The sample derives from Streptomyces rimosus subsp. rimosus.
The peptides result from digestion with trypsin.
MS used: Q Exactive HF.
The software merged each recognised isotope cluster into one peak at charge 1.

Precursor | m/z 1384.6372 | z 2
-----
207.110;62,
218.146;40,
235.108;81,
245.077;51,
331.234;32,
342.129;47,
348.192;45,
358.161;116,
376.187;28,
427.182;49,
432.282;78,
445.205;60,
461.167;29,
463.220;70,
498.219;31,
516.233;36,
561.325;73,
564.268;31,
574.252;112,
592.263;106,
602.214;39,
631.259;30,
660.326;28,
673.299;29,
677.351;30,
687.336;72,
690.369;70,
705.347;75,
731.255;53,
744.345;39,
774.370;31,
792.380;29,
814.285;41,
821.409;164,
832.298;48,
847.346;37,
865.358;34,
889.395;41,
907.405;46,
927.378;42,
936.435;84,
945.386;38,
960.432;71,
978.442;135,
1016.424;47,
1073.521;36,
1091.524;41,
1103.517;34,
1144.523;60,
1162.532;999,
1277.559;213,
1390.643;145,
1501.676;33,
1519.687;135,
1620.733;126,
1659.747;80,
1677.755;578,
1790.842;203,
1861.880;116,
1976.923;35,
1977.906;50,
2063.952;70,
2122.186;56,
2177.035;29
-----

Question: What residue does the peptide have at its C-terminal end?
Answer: The residue is lysine (K).

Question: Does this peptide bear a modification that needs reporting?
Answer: No reportable modification.

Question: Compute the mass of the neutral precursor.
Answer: 2767.260 Da, which is the difference m/z − 1.00728 multiplied by 2.

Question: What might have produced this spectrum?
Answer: SFLDELSDALGTELDPEDMEETLAK
Est. probability: 0.99

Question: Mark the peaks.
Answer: 1162.532 -> y10+, 1677.755 -> y15+, 1277.559 -> y11+, 1790.842 -> y16+, 821.409 -> y7+, 1390.643 -> y12+, 978.442 -> b9+, 1519.687 -> y13+, 1620.733 -> y14+, 1861.880 -> y17+, 358.161 -> LDE internal, 574.252 -> b5-H2O+, 592.263 -> b5+, 936.435 -> y8+, 235.108 -> b2+, 1659.747 -> y15-H2O+, 432.282 -> y4+, 705.347 -> b6+, 561.325 -> y5+, 687.336 -> b6-H2O+, 960.432 -> b9-H2O+, 690.369 -> y6+, 463.220 -> b4+, 2063.952 -> y19+, 1144.523 -> y10-H2O+, 445.205 -> b4-H2O+, 731.255 -> PEDMEE internal, 245.077 -> DE internal, 342.129 -> DPE internal, 907.405 -> b8+, 348.192 -> b3+, 1091.524 -> b10+, 889.395 -> b8-H2O+, 602.214 -> PEDME internal, 1073.521 -> b10-H2O+, 1501.676 -> y13-H2O+, 331.234 -> y3+, 774.370 -> b7-H2O+, 564.268 -> a5+, 677.351 -> a6+, 2177.035 -> y20+, 792.380 -> b7+, 376.187 -> FLD internal